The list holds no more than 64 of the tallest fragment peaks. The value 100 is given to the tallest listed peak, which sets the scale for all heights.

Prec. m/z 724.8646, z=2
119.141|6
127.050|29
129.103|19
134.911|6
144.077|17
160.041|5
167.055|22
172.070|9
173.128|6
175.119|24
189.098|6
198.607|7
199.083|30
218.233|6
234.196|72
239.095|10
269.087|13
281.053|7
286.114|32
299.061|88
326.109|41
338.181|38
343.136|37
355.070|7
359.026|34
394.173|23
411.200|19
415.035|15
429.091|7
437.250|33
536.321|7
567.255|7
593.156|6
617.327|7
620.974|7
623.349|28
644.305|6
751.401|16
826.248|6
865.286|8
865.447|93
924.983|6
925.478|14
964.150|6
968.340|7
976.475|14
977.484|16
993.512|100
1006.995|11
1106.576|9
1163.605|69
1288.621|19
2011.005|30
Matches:
#1 (+57.02)-NNGLQNQSVVYR, medium, 75%
#2 anything else, very low, 25%
Neutral mass: 1447.715 Da
Annotated peaks: y8 (993.512) | y7 (865.447) | y10 (1163.605) | b3-NH3 (326.109) | y2 (338.181) | b3 (343.136) | y3 (437.250) | b2 (286.114) | y5 (623.349) | y1 (175.119) | a1 (144.077) | y8-NH3 M+1 (977.484) | y6 (751.401) | y8-NH3 (976.475) | b2-NH3 (269.087) | y9 (1106.576) | b1 (172.070) | y4 (536.321) | b5-NH3 (567.255)

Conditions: Biological source: Flavobacterium johnsoniae. The sample: strain: CJ1827 (streptomycin-resistant derivative of ATCC 17061); material: cell lysate; medium: Casitone Yeast Extract (CYE); extract: anti-GFP co-immunoprecipitation after DSSO cross-linking. Enzyme: trypsin. Which instrument? Q Exactive Plus. Multiply charged fragments may be listed at their singly charged m/z, since the data were charge-deconvoluted.